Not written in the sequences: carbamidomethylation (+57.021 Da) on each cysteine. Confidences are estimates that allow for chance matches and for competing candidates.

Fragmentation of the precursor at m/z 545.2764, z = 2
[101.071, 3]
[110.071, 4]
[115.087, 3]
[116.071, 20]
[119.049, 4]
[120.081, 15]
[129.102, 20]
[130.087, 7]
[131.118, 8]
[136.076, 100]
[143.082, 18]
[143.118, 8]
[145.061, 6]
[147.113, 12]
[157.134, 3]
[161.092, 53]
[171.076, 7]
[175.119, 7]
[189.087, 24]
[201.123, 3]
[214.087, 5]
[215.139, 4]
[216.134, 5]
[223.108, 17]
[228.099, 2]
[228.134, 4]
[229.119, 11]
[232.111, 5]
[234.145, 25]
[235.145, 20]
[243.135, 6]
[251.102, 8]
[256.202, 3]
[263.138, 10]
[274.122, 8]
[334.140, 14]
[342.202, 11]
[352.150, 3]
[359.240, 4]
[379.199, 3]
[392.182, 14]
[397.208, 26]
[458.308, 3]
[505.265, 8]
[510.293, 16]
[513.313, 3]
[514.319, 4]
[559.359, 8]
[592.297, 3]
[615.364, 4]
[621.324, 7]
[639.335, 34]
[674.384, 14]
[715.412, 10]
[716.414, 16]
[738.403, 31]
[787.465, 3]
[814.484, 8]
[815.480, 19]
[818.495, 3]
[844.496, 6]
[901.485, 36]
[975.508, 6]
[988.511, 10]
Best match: TSYVELYSK (confidence 99%)
Modified residues: none; Molecular formula: C50H76N10O17; Calculated monoisotopic mass: 1088.5390 Da; Precursor error: -0.7 ppm; Intensity explained: 64%; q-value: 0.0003; Protein match: Copper transporter (CD630_12160, Q18B78); Residues: 238-246; Protein's organism: Clostridioides difficile; Measured neutral mass: 1088.538 Da; Order not fixed by the main ion series: T1-S2
Fragment annotation: 147.113 [y1] | 234.145 [y2] | 397.208 [y3] | 510.293 [y4] | 639.335 [y5] | 738.403 [y6] | 189.087 [b2] | 352.150 [b3] | 129.102 [y1-H2O] | 130.087 [y1-NH3] | 216.134 [y2-H2O] | 379.199 [y3-H2O] | 621.324 [y5-H2O] | 171.076 [b2-H2O] | 334.140 [b3-H2O] | 161.092 [a2] | 201.123 [internal-VE-CO] | 215.139 [internal-EL-CO] | 223.108 [internal-SY-CO] | 229.119 [internal-VE] | 235.145 [internal-YV-CO] | 243.135 [internal-EL] | 251.102 [internal-SY] | 263.138 [internal-YV] | 342.202 [internal-VEL] | 392.182 [internal-YVE] | 505.265 [internal-YVEL] | 136.076 [immonium Y]

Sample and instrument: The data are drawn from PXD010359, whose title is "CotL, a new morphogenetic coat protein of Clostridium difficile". The sample comes from Clostridioides difficile 630. The sample: strain: 630; material: spores; extract: total spore proteins, urea 8 M. The proteins had been digested by trypsin. Instrument used: Q Exactive HF. Fragmentation used: HCD.